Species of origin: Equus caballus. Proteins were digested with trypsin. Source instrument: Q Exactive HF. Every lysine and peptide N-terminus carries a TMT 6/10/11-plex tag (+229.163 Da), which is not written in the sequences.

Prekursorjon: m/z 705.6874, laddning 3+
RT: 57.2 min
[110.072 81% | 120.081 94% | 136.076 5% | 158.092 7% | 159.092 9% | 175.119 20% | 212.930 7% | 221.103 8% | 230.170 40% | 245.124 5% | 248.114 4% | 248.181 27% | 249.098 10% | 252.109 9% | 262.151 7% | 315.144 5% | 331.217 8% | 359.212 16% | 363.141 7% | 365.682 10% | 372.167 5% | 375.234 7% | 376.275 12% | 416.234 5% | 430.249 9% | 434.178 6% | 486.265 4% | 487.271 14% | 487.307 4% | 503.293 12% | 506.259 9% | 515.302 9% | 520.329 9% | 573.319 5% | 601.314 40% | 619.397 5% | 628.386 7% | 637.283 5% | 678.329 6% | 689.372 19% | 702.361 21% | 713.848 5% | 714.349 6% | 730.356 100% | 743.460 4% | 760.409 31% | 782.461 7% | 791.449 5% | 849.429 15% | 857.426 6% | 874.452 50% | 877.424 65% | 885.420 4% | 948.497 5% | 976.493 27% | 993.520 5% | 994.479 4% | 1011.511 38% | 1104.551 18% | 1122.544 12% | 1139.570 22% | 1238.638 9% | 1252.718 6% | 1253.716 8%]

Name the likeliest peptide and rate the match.
  EAGNEFVQHNAWQLSR 0.99

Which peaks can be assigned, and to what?
immonium H (110.072), immonium F (120.081), y1-17 (158.092), immonium W (159.092), y1 (175.119), cleaved tag (230.170), y2-17 (245.124), int HN (252.109), y2 (262.151), int WQ (315.144), a1 (331.217), b1 (359.212), int NAW (372.167), y3 (375.234), b2 (430.249), y4-17 (486.265), b3 (487.271), y4 (503.293), y8(2+) (506.259), a4 (573.319), b4 (601.314), b10(2+) (678.329), y5 (689.372), a5 (702.361), b11(2+) (713.848), b11(2+) iso1 (714.349), b5 (730.356), y6 (760.409), a6 (849.429), y7-17 (857.426), y7 (874.452), b6 (877.424), a7 (948.497), b7 (976.493), y8-17 (994.479), y8 (1011.511), b8 (1104.551), y9-17 (1122.544), y9 (1139.570), y10 (1238.638)
Probably mixed in: EGVLYVGSK (2+, m/z 705.42): y1 (376.275), b2 (416.234), b3 (515.302), y3 (520.329), y4 (619.397), b4 (628.386), y5 (782.461), b5 (791.449)